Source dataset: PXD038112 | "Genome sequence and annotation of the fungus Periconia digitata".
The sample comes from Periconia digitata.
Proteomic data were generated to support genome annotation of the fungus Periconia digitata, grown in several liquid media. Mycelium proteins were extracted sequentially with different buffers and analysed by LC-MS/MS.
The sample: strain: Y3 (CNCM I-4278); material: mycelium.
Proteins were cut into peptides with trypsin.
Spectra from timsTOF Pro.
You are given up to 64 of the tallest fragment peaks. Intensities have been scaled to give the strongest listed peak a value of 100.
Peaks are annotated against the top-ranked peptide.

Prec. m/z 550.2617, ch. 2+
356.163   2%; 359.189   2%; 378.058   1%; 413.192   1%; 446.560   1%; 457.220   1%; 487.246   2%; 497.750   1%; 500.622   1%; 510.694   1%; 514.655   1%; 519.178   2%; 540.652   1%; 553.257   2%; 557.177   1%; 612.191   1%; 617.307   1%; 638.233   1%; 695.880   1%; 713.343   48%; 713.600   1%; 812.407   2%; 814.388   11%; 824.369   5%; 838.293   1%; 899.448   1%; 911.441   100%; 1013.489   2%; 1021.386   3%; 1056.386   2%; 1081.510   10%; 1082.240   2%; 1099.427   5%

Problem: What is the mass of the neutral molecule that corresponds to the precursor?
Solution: Take the m/z, subtract 1.00728, multiply what remains by 2, and you get 1098.509 Da.

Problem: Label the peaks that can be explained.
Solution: 359.19 = y3, 487.25 = y4, 713.34 = y6, 814.39 = y7, 911.44 = y8, 497.75 = y9-H2O++, 553.26 = internal-PTPEQ

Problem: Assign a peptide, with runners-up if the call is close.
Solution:
1. STPTPEQPDK 0.99

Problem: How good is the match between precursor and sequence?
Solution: The error is -9.5 ppm relative to the theoretical m/z of 550.2669.

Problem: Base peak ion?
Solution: Ion y8 is the peak at m/z 911.441: the last 8 residues (PTPEQPDK), charge 1+.

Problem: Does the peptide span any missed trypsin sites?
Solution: None.